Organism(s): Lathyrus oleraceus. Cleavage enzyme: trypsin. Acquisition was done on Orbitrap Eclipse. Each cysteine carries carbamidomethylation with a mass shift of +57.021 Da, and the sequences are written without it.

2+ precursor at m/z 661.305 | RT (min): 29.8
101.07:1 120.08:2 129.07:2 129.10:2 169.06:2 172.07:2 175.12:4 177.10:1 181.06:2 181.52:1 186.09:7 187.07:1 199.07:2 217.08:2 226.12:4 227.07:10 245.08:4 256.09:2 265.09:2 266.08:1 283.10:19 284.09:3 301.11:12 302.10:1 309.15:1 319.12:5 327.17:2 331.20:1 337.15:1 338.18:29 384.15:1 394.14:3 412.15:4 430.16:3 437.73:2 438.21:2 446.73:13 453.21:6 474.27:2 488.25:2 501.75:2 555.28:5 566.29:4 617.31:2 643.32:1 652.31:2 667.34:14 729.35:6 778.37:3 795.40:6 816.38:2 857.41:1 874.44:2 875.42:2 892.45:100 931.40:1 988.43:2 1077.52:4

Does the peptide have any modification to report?
None to report.

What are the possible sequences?
#1 EDGQPQTLDYR | 0.99

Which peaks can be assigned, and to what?
y7 (892.45); y2 (338.18); y5 (667.34); y7++ (446.73); internal DGQ (301.11); b2-H2O (227.07); internal GQ (186.09); y6 (795.40); y3 (453.21); internal PQTLD (555.28); internal QP (226.12); y4 (566.29); b4-H2O (412.15); y1 (175.12); y9 (1077.52); b2 (245.08); b4 (430.16); y6-NH3 (778.37); b3-H2O (284.09); internal PQT (327.17); y7-NH3++ (438.21); y7-NH3 (875.42); y7-H2O (874.44); a2 (217.08); y7-H2O++ (437.73); y8-H2O++ (501.75); imm. Q (101.07); internal PQT-H2O (309.15); b3 (302.10)

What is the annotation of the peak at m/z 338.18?
m/z 338.18 is labelled y2, which refers to the last 2 residues (YR), charge 1+.

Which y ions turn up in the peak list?
y1, y2, y3, y4, y5, y6, y7 and y9.